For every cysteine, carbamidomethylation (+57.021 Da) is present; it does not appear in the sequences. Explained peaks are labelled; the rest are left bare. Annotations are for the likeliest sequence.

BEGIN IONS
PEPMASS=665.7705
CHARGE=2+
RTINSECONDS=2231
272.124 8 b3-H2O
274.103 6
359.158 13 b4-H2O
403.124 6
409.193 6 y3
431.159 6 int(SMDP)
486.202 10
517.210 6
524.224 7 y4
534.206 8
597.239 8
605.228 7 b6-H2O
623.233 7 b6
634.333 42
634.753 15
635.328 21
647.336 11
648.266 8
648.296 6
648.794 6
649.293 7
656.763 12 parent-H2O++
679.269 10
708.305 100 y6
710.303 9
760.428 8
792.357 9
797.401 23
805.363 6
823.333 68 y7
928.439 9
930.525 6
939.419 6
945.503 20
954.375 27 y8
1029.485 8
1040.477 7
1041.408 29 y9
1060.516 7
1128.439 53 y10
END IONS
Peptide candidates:
1. TTSSMDPSDMMK - strong, 90%
Monoisotopic mass: 1329.5251 Da | Error: +1.0 ppm | Bond coverage: 7 of 11 | Measured neutral mass: 1329.526 Da

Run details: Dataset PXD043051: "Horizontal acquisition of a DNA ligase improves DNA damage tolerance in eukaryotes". Species sampled: Adineta vaga. Sample conditions: material: whole animal soluble protein extract. Enzymatic digestion was performed using trypsin. Instrument of acquisition: timsTOF Pro.